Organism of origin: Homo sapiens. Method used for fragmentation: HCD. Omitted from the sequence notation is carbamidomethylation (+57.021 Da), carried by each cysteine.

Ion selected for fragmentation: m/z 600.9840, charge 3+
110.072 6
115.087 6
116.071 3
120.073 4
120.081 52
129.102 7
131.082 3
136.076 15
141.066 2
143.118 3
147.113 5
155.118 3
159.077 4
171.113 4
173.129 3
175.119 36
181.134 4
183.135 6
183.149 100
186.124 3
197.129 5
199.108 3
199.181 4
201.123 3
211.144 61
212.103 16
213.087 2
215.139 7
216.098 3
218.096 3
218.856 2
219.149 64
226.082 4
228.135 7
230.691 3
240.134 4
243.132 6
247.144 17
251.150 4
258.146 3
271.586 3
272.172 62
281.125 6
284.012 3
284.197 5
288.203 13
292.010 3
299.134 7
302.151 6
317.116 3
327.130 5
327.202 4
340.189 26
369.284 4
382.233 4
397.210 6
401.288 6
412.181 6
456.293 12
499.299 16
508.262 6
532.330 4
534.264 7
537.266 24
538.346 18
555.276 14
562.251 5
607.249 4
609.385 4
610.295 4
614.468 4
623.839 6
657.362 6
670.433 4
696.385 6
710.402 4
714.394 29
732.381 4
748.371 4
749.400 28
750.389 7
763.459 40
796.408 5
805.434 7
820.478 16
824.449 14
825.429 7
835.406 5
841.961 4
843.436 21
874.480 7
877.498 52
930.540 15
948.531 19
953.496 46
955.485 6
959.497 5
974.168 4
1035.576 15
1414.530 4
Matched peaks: {"175.12": "y_1 +R", "288.20": "y_2 +L", "401.29": "y_3 +I", "538.35": "y_4 +H", "609.39": "y_5 +A", "763.46": "y_7 +PG", "382.23": "y_7(2+)", "820.48": "y_8 +G", "877.50": "y_9 +G", "948.53": "y_10 +A", "1035.58": "y_11 +S", "623.84": "y_13(2+) +PN", "211.14": "b_2 +PL", "340.19": "b_3 +E", "397.21": "b_4 +G", "555.28": "b_6 +GT", "843.44": "y_18-18(2+)", "537.27": "b_6-18", "748.37": "b_8-18", "835.41": "b_9-18", "183.15": "a_2", "131.08": "int. GT-28", "141.07": "int. GT-18", "159.08": "int. GT", "171.11": "int. TP-28", "199.11": "int. TP", "212.10": "int. PN", "215.14": "int. LE-28", "216.10": "int. GGT", "243.13": "int. LE", "251.15": "int. HI", "281.13": "int. PNS-18", "299.13": "int. PNS", "110.07": "H immonium"}
Suggested sequence: PLEGGTPNSAGGPGAHILR
Confidence in the match: high
Mods: none | Chemical formula: C77H125N25O25 | Precursor error: +1.3 ppm | Matched intensity: 48% | Backbone bonds with an ion: 14 of 18 | From protein: A disintegrin and metalloproteinase with thrombospondin motifs 4 (ADAMTS4, O75173) | Protein positions: 164-182 | Organism: Homo sapiens | Observed mass: 1799.930 Da